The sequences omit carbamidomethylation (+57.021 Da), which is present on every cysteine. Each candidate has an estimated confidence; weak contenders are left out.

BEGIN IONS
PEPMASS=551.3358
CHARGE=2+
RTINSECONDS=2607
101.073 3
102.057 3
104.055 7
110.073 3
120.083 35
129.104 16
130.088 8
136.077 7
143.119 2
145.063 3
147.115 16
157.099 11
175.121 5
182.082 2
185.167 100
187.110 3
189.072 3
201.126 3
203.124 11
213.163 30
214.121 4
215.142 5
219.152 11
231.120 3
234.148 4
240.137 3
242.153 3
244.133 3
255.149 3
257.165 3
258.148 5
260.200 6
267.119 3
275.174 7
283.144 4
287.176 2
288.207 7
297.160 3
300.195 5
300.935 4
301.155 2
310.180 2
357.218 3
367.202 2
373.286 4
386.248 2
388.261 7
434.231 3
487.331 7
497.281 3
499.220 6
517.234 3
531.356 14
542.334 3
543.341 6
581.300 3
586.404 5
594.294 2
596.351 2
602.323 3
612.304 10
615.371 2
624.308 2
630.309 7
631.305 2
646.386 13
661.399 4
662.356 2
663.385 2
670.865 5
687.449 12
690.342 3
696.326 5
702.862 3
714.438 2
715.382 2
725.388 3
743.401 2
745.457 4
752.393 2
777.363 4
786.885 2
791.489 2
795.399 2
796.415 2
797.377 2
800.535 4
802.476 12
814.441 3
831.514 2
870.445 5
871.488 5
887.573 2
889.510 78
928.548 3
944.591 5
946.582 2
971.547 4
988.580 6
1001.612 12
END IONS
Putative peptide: LVSGVDGTIIK
P(correct): 99%
Cleavages seen: 9 of 10
Protein: Two-component system regulatory protein YycI (yycI, A0AAW9K238)
Species: Carnobacterium maltaromaticum
Observed mass: 1100.657 Da
Residues the ladder does not order: G7-T8
Matched peaks:
- 147.12: y1
- 260.20: y2
- 373.29: y3
- 531.36: y5
- 646.39: y6
- 745.46: y7
- 802.48: y8
- 889.51: y9
- 988.58: y10
- 213.16: b2
- 300.20: b3
- 357.22: b4
- 129.10: y1-H2O
- 130.09: y1-NH3
- 971.55: y10-NH3
- 185.17: a2
- 542.33: parent-H2O(2+)
- 145.06: SG internal
- 157.10: GV internal
- 187.11: VS internal
- 215.14: TI internal
- 244.13: VSG internal

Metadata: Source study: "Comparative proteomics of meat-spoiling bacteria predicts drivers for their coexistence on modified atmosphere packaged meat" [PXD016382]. The sample: material: bacterial cells; medium: meat simulation medium; time: exponential growth phase. The sample was digested using trypsin. Which instrument and fragmentation? Q Exactive HF-X and HCD.